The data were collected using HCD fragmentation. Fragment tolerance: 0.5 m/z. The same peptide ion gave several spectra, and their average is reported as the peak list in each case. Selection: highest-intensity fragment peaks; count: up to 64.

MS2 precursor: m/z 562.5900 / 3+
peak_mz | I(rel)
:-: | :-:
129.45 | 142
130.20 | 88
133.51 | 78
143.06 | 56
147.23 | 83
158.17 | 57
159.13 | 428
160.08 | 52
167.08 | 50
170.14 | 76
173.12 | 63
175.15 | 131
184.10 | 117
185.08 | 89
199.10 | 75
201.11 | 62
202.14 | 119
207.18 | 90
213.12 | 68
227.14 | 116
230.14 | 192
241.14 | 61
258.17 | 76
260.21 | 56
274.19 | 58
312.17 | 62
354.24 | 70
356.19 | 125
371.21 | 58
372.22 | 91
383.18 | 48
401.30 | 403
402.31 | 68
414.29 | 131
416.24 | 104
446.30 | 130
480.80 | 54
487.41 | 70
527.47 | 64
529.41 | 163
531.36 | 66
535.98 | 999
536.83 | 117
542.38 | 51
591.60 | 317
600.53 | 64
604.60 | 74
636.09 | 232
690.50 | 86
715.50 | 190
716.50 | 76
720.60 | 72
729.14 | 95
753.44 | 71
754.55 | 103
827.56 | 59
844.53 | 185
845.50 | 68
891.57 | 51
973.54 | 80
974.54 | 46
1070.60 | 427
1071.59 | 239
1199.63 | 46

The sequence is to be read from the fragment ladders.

From precursor m/z 562.5900 and charge 3+, the neutral mass comes to 1684.748 Da.

y ladder, starting at 19.018 for water plus a proton, read from the C-terminus:
y1 175.15: +156.13 = R
y3 401.30: +226.15 = a gap that could be E + P, or L/I + L/I
y4 529.41: +128.11 = K/Q
y5 715.50: +186.09 = W
y6 844.53: +129.03 = E
y7 973.54: +129.01 = E
y8 1070.60: +97.06 = P
y9 1199.63: +129.03 = E
From the end of the y ladder to the whole peptide (MH+): 486.13 = an unassigned stretch

b ions, from the N-terminus, starting at a proton (1.007):
b2 230.14: +229.13 = a gap that could be D + N, or K/Q + T
b3 416.24: +186.10 = W

b 416.24 plus y 1199.63 differs from the neutral mass plus two protons by 70.89 = A

Together the steps give [gap 229.13]WAEPEEW(K/Q)[gap 226.15]R, with each open stretch written as its mass.

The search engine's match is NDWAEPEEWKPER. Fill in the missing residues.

Gap 229.13 -> ND (229.070)
Gap 226.15 -> PE (226.095)
Total: 1684.748 Da calculated, 1684.748 Da from the precursor.

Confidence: firm, 99%
Fragment assignments:
* 535.98 = y(8)²⁺
* 159.13 = immonium W
* 1070.60 = y(8)
* 401.30 = y(3)
* 591.60 = y(9)-H2O²⁺
* 1071.59 = y(8)+i
* 636.09 = y(10)²⁺
* 230.14 = b(2)
* 715.50 = y(5)
* 844.53 = y(6)
* 529.41 = y(4)
* 175.15 = y(1)
* 202.14 = a(2)
* 416.24 = b(3)
* 729.14 = y(11)²⁺
* 973.54 = y(7)
* 716.50 = y(5)+i
* 213.12 = b(2)-NH3
* 402.31 = y(3)+i
* 845.50 = y(6)+i
* 600.53 = y(9)²⁺
* 158.17 = y(1)-NH3
* 383.18 = y(3)-H2O
* 1199.63 = y(9)
* 974.54 = y(7)+i